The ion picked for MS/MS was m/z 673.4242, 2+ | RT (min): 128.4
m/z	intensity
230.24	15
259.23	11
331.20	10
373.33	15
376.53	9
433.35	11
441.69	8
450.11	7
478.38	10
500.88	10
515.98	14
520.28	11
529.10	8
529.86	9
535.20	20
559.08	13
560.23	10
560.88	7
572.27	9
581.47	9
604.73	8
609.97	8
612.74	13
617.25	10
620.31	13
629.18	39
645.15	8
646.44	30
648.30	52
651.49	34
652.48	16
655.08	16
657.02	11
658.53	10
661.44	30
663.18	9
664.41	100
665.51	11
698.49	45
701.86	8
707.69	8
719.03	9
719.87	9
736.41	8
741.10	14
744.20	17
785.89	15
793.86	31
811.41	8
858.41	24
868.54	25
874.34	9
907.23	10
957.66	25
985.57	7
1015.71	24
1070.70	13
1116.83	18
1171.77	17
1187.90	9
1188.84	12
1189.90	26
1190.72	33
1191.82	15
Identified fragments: 698.49 y6 | 811.41 y7 +L | 868.54 y8 +G | 1015.71 y9 +F | 331.20 b1 +[TMT6plex]-T | 478.38 b2 +F | 535.20 b3 +G | 648.30 b4 +L | 858.41 b6 +PI | 957.66 b7 +V | 1070.70 b8 +I | 1171.77 b9 +T | 259.23 y2-NH3 | 450.11 a2 | 620.31 a4 | 664.41 p-H2O²⁺
Proposed sequence: [TMT6plex]-TFGLPIVITR (99%)
Chemical formula: C61[13C]4H109N14[15N]O15
Theoretical neutral mass: 1344.8332 Da
Precursor mass error: +0.5 ppm
Bond coverage: 8 of 9
Species: Paratrimastix pyriformis
Precursor neutral mass: 1344.834 Da
Order not fixed by the main ion series: P5-I6

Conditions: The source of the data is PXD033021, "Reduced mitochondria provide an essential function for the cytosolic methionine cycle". Organism of origin: Paratrimastix pyriformis. The proteins underwent trypsin digestion. Mass spectrometer Orbitrap Fusion, fragmentation CID. Fragments were measured at unit resolution, so match them within 0.5 m/z.